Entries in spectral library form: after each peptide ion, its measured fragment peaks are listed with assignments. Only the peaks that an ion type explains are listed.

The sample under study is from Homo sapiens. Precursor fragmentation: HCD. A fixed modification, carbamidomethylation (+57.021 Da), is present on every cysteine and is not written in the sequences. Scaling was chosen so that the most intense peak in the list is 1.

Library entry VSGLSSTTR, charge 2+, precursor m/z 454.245
> 145.061 0.010 int SG
> 159.112 0.306 a2
> 169.097 0.034 b2-H2O
> 175.119 0.052 y1
> 187.107 0.240 b2
> 226.118 0.202 b3-H2O
> 244.128 0.127 b3
> 258.144 0.046 int SGL
> 259.140 0.013 y2-NH3
> 276.166 0.013 y2
> 329.218 0.126 a4
> 345.176 0.012 int SGLS
> 352.188 0.014 y7-H2O 2+
> 357.212 0.013 b4
> 377.213 0.050 y3
> 395.704 0.011 y8-H2O 2+
> 464.245 0.198 y4
> 533.266 0.032 y5-H2O
> 551.278 0.878 y5
> 664.362 0.124 y6
> 703.367 0.037 y7-H2O
> 704.361 0.028 y7-NH3
> 721.382 1.000 y7
> 790.405 0.089 y8-H2O
> 808.413 0.931 y8
Conf.: 99%

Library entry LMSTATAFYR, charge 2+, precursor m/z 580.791
> 86.097 0.864 imm L/I
> 104.053 0.157 imm M
> 120.081 0.124 imm F
> 136.076 0.168 imm Y
> 158.092 0.046 y1-NH3
> 175.119 0.105 y1
> 217.136 0.828 a2
> 244.129 0.045 int ATA
> 245.131 0.234 b2
> 338.181 0.044 y2
> 406.205 0.048 y7-H2O 2+
> 485.250 0.053 y3
> 556.288 0.107 y4
> 657.335 0.247 y5
> 728.370 0.235 y6
> 829.416 0.175 y7
> 898.442 0.057 y8-H2O
> 916.450 1.000 y8
> 1047.490 0.130 y9
Conf.: 99%

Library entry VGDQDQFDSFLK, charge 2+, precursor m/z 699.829
> 101.071 0.345 imm Q
> 120.081 0.511 imm F
> 129.102 0.858 a2
> 130.086 0.384 y1-NH3
> 145.061 0.103 int GD-CO
> 147.113 1.000 y1
> 157.097 0.389 b2
> 173.056 0.243 int GD
> 244.093 0.514 int DQ
> 260.197 0.631 y2
> 272.124 0.323 b3
> 301.114 0.183 int GDQ
> 400.182 0.123 b4
> 407.266 0.219 y3
> 416.142 0.133 int GDQD
> 494.299 0.643 y4
> 497.199 0.128 b5-H2O
> 515.210 0.136 b5
> 555.265 0.197 y9-H2O 2+
> 609.324 0.571 y5
> 756.392 0.812 y6
> 867.427 0.450 y7-NH3
> 884.451 0.544 y7
> 982.447 0.112 y8-NH3
> 999.478 0.921 y8
> 1110.510 0.350 y9-NH3
> 1242.555 0.185 y10
> 1282.551 0.095 y11-NH3
> 1299.586 0.583 y11
Conf.: 99%

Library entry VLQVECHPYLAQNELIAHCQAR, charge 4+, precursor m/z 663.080
> 136.076 0.224 imm Y
> 175.119 0.182 y1
> 185.165 1.000 a2
> 200.140 0.155 int QV-CO
> 213.160 0.268 b2
> 226.083 0.076 int NE-H2O
> 228.134 0.070 int QV
> 233.129 0.120 int PY-CO
> 242.151 0.218 int LQ
> 244.093 0.080 int NE
> 246.156 0.094 y2
> 249.160 0.324 int YL-CO
> 261.124 0.148 int PY
> 277.156 0.139 int YL
> 298.098 0.111 int CH
> 336.156 0.200 y5 2+
> 341.219 0.138 b3
> 348.192 0.157 int YLA
> 357.178 0.099 int QVE
> 371.675 0.183 y6 2+
> 372.151 0.080 int QNE
> 374.212 0.115 y3
> 427.139 0.066 int ECH
> 445.245 0.061 int PYLA
> 526.209 0.085 int VECH
> 534.246 0.344 y4
> 606.301 0.064 y10 2+
> 654.273 0.075 y5-NH3
> 671.304 0.635 y5
> 725.315 0.067 y6-NH3
> 742.342 0.978 y6
> 762.395 0.081 y13 2+
> 855.426 0.707 y7
> 892.452 0.214 y15 2+
> 960.973 0.061 y16 2+
> 968.511 0.384 y8
> 1097.550 0.111 y9
> 1211.596 0.220 y10
> 1339.662 0.113 y11
> 1410.685 0.086 y12
Conf.: 99%